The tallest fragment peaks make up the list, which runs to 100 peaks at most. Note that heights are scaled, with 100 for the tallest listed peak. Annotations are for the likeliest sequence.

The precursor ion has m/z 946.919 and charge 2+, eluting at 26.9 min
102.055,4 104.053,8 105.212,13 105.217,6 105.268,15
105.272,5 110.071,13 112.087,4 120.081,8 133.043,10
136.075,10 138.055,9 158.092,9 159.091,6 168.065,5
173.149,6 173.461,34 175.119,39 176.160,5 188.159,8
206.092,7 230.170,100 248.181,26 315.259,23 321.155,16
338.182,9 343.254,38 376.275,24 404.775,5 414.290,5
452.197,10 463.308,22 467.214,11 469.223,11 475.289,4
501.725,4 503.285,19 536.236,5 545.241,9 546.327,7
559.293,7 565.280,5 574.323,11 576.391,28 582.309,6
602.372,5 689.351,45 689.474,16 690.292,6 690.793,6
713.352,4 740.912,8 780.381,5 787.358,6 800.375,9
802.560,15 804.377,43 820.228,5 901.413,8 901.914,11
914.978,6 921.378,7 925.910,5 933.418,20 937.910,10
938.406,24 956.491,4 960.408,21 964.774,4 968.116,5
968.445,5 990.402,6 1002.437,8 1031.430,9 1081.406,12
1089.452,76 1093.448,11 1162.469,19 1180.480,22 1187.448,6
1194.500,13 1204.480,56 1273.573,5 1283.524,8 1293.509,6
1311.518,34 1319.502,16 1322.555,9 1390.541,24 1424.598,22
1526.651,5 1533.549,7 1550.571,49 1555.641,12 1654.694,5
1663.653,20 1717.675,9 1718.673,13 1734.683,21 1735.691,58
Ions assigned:
m/z 175.119: y1
m/z 338.182: y2
m/z 469.223: y3
m/z 582.309: y4
m/z 713.352: y5
m/z 800.375: y6
m/z 960.408: y7
m/z 1089.452: y8
m/z 1204.480: y9
m/z 1319.502: y10
m/z 1390.541: y11
m/z 1550.571: y12
m/z 343.254: b1
m/z 503.285: b2
m/z 574.323: b3
m/z 689.351: b4
m/z 804.377: b5
m/z 933.418: b6
m/z 1093.448: b7
m/z 1180.480: b8
m/z 1311.518: b9
m/z 1424.598: b10
m/z 1555.641: b11
m/z 158.092: y1-NH3
m/z 321.155: y2-NH3
m/z 452.197: y3-NH3
m/z 565.280: y4-NH3
m/z 1187.448: y9-NH3
m/z 1533.549: y12-NH3
m/z 1162.469: b8-H2O
m/z 1293.509: b9-H2O
m/z 315.259: a1
m/z 475.289: a2
m/z 546.327: a3
m/z 1283.524: a9
m/z 937.910: prec-H2O++
m/z 938.406: prec-NH3++
m/z 102.055: Imm-E
m/z 104.053: Imm-M
m/z 112.087: Imm-R-NH3
m/z 133.043: Imm-C(cam)
m/z 136.075: Imm-Y
m/z 230.170: tag ion
Best match: [TMT6plex]-LC[Carbamidomethyl]ADDEC[Carbamidomethyl]SMLMYR, almost certain, 99%
Mods: a TMT 6/10/11-plex tag on the N-terminus, carbamidomethylation on C2 and carbamidomethylation on C7
Formula: C74[13C]4H126N19[15N]O26S4
Calculated mass: 1891.8140 Da
Explained intensity: 60%
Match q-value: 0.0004
Observed mass: 1891.823 Da

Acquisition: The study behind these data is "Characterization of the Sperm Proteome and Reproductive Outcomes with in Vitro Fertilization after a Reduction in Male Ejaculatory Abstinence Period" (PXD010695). organism=Homo sapiens. Experimental condition: material: sperm from semen; clinical group: normal. Digestion of the proteins employed trypsin. Spectra from Orbitrap Fusion, fragmentation method HCD.